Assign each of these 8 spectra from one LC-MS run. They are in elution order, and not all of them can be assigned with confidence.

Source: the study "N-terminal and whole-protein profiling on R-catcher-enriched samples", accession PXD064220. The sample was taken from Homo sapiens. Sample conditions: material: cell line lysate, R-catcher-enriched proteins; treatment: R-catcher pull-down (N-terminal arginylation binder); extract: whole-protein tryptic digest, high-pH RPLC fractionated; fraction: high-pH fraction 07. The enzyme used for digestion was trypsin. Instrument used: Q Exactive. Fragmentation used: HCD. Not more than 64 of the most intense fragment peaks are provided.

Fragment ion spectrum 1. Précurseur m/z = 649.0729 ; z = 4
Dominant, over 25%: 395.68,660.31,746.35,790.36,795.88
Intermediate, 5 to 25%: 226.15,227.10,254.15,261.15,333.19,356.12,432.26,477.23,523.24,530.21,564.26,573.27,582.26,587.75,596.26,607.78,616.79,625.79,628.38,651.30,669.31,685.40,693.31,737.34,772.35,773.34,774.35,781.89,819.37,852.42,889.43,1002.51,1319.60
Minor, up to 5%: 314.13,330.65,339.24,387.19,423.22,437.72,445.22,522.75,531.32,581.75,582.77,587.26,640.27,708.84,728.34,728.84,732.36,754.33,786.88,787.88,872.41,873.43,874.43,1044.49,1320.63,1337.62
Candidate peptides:
1) HRNDHLTSTTSSPGVIVPESSENK as its M+1 isotope, confident
Fragment ions: y2 (261.15), y4 (477.23), y5 (564.26), y6 (693.31), y7 (790.36), y7++ (395.68), y8 (889.43), y8++ (445.22), y9 (1002.51), b4 (523.24), b5++ (330.65), b6++ (387.19), b7 (874.43), b7++ (437.72), b11++ (625.79), b12 (1337.62), b12++ (669.31), b14++ (746.35), b15++ (795.88), b16++ (852.42), y7-H2O (772.35), y7-NH3 (773.34), y8-NH3 (872.41), b9-H2O (1044.49), b9-H2O++ (522.75), b10-H2O++ (573.27), b11-H2O++ (616.79), b12-H2O (1319.60), b13-H2O++ (708.84), b14-H2O++ (737.34), b15-H2O++ (786.88), int(PE) (227.10), int(PGV) (254.15), int(PES) (314.13), int(PESSE) (530.21)

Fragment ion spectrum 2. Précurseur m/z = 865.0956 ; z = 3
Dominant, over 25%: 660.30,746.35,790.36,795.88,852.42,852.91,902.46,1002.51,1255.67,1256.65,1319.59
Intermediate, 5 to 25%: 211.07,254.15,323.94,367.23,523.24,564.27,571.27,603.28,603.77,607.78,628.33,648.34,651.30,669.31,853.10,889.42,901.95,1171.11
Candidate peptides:
1) HRNDHLTSTTSSPGVIVPESSENK as its M+1 isotope, fairly confident
Fragment ions: y5 (564.27), y7 (790.36), y8 (889.42), y9 (1002.51), y12++ (628.33), b4 (523.24), b5 (660.30), b12++ (669.31), b14++ (746.35), b15++ (795.88), b16++ (852.42), b17++ (901.95), b12-H2O (1319.59), int(PGV) (254.15), int(PGVI) (367.23), b17++ M+1 (902.46)

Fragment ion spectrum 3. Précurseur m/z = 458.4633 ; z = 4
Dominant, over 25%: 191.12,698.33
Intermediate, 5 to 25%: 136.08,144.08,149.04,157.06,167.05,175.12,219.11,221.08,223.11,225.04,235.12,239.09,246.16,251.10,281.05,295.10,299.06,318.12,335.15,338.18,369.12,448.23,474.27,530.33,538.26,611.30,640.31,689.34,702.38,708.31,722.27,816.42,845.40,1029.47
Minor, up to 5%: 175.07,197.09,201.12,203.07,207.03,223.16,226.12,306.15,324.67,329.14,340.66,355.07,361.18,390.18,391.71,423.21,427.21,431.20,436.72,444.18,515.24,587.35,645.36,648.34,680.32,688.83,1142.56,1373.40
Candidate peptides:
1) SDYSPHISC[+57.0215]HDELLR as its M+2 isotope, fairly confident
Fragment ions: y1 (175.12), y4 (530.33), y5 (645.36), y6++ (391.71), y8 (1029.47), y8++ (515.24), y9 (1142.56), y10++ (640.31), y10+++ (427.21), y11++ (688.83), b2 (203.07), y11-NH3++ (680.32), a2 (175.07), Y immonium (136.08)

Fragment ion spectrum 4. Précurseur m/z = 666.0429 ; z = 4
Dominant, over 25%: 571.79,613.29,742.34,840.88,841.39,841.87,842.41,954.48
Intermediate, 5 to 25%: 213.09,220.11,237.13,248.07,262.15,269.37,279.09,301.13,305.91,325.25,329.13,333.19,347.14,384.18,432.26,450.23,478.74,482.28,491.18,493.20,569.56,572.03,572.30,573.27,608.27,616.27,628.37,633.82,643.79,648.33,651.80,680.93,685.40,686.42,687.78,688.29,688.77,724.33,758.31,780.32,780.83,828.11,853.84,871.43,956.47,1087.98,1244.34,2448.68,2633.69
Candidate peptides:
1) YHFLHSADGEGC[+57.0215]ANM[+15.9949]LVEYSTSR as its M+1 isotope, fairly confident
Fragment ions: y2 (262.15), y4 (450.23), y5 (613.29), y6 (742.34), y8 (954.48), b2 (301.13), b12++ (687.78), b14++ (780.32), b15++ (853.84), b15+++ (569.56), y6-H2O (724.33), b6-H2O++ (384.18)

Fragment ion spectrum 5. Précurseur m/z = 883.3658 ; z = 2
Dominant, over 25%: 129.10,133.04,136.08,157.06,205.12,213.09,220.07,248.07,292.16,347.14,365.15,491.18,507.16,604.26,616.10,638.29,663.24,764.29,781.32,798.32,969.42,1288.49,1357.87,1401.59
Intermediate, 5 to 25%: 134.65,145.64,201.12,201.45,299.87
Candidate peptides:
1) YKC[+57.0215]SVC[+57.0215]PDYDLC[+57.0215]SV, fairly confident
Fragment ions: y2 (205.12), y3 (365.15), b2 (292.16), b5 (638.29), b6 (798.32), b10 (1288.49), b11 (1401.59), b12++ (781.32), y3-H2O (347.14), int(PD) (213.09), int(C[+57.0215]S-CO) (220.07), int(C[+57.0215]S) (248.07), int(PDYD) (491.18), int(PDYDL) (604.26), int(PDYDLC[+57.0215]) (764.29), C(cam) immonium (133.04), Y immonium (136.08)

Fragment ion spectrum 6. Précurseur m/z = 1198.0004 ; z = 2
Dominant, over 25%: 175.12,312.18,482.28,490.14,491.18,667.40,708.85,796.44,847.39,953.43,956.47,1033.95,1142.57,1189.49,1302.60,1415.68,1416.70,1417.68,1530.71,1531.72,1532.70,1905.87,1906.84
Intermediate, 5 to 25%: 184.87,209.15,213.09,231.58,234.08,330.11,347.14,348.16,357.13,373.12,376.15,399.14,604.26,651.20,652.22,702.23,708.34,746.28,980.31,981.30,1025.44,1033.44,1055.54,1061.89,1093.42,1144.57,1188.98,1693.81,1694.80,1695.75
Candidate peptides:
1) C[+39.9949]SVC[+57.0215]PDYDLC[+57.0215]SVC[+57.0215]EGKGLHR, leaning
Fragment ions: y1 (175.12), y2 (312.18), y4 (482.28), y6 (667.40), y7 (796.44), y8 (956.47), y9 (1055.54), y10 (1142.57), y11 (1302.60), y12 (1415.68), y12++ (708.34), y13 (1530.71), y14++ (847.39), y16 (1905.87), y16++ (953.43), y17++ (1033.44), b3 (330.11), b4 (490.14), b6 (702.23), b8 (980.31), precursor-H2O++ (1188.98), precursor-NH3++ (1189.49), int(PD) (213.09), int(SVC[+57.0215]) (347.14), int(C[+57.0215]PD) (373.12), int(PDY) (376.15), int(PDYD) (491.18), int(PDYDL) (604.26), y12++ M+1 (708.85), b8 M+1 (981.30), y13 M+1 (1531.72)

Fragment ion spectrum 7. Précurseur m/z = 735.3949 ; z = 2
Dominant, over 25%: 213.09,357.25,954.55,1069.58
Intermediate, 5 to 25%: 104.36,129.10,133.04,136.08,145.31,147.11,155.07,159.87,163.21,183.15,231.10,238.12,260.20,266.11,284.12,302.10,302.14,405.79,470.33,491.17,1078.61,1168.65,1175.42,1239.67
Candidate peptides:
1) ETAVN[+0.9840]GQGELIPLK, confident
Fragment ions: y1 (147.11), y2 (260.20), y3 (357.25), y4 (470.33), y9 (954.55), y10 (1069.58), y11 (1168.65), y12 (1239.67), b2 (231.10), b3 (302.14), y1-H2O (129.10), b2-H2O (213.09), b3-H2O (284.12)

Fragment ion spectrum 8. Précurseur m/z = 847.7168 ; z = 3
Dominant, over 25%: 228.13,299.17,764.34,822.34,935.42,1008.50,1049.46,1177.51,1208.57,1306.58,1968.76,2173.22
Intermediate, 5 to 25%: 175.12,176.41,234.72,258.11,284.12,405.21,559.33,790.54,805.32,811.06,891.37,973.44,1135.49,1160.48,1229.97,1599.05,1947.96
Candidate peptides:
1) VQAFLAEC[+57.0215]DTVEQNIC[+57.0215]QETER as its M+1 isotope, confident
Fragment ions: y1 (175.12), y3 (405.21), y6 (822.34), y7 (935.42), y8 (1049.46), y9 (1177.51), y10 (1306.58), y14++ (891.37), b2 (228.13), b3 (299.17), b5 (559.33), b10 (1135.49), y6-NH3 (805.32), y9-NH3 (1160.48), int(EQ) (258.11)